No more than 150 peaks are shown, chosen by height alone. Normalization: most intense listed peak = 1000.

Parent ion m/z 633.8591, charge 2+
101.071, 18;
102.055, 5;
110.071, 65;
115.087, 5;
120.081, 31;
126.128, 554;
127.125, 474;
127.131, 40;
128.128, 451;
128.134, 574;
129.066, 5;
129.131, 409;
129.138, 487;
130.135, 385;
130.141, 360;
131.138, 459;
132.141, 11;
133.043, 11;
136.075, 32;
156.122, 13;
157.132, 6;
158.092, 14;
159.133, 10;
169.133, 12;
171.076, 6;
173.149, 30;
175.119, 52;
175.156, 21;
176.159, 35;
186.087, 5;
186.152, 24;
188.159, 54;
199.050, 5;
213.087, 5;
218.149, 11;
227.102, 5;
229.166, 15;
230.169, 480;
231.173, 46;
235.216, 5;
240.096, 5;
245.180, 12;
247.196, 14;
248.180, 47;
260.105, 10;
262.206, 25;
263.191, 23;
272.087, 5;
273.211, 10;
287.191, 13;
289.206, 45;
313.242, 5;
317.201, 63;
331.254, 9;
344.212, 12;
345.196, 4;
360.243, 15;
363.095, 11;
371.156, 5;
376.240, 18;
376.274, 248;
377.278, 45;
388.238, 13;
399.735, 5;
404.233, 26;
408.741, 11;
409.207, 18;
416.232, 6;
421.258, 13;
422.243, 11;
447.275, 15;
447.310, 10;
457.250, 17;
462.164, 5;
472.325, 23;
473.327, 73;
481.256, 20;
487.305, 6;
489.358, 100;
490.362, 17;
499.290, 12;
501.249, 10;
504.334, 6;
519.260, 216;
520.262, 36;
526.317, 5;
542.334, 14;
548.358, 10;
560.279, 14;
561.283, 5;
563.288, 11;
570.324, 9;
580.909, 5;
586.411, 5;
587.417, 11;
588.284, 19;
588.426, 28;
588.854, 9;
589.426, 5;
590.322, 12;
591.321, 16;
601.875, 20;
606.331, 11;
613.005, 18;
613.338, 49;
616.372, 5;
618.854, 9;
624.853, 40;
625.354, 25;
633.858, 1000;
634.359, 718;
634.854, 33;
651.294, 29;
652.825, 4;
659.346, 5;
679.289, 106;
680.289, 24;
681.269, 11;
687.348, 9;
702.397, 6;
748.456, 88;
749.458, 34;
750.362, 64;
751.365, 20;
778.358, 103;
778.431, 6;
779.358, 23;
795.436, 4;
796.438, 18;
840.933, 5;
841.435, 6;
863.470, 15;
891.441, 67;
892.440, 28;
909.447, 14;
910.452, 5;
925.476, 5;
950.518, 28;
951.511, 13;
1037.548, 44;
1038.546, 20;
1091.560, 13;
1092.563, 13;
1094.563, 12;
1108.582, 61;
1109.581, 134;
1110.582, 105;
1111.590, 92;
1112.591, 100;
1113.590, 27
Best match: [+229.1629]-SSDC[+57.0215]VIK[+229.1629]
Assignment confidence: 95%
Not ruled out: [+229.1629]-SSDC[+57.0215]VLK[+229.1629], probability 5%
These differ only by I and L, which have the same mass.
Mods: a TMT 6/10/11-plex tag on the N-terminus, carbamidomethylation on C4 and a TMT 6/10/11-plex tag on K7; Explained intensity: 80%; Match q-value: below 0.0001
Peak identities for the first candidate:
y(1): 376.274
y(2): 489.358
y(3): 588.426
y(4): 748.456
y(6): 950.518
b(1): 317.201
b(2): 404.233
b(3): 519.260
b(4): 679.289
b(5): 778.358
b(6): 891.441
b(3)-H2O: 501.249
a(1): 289.206
a(2): 376.240
a(4): 651.294
a(5): 750.362
prec-H2O²⁺: 624.853
prec²⁺: 633.858
SDC[+57.0215] internal: 363.095
SDC[+57.0215]V internal: 462.164
imm(C(cam)): 133.043
intact tag: 230.169
tag reporter: 126.128
tag reporter: 127.125
tag reporter: 127.131
tag reporter: 128.128
tag reporter: 128.134
tag reporter: 129.131
tag reporter: 129.138
tag reporter: 130.135
tag reporter: 130.141
tag reporter: 131.138
tag reporter M+1: 132.141
intact tag M+1: 231.173
y(1) M+1: 377.278
y(2) M+1: 490.362
b(3) M+1: 520.262
y(3) M+1: 589.426
prec-H2O²⁺ M+1: 625.354
prec²⁺ M+1: 634.359
b(4) M+1: 680.289
y(4) M+1: 749.458
a(5) M+1: 751.365
b(5) M+1: 779.358
b(6) M+1: 892.440

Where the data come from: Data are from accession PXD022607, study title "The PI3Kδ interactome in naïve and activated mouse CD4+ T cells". Sample source (organism): Mus musculus. Sample conditions: material: CD4+ T cell blasts; extract: streptavidin affinity purification; mixed: p110δ-AviTag vs control pull-down, unstimulated vs TCR-stimulated. Digestion of the proteins employed trypsin. The spectra come from Q Exactive Plus, and fragmentation was by HCD.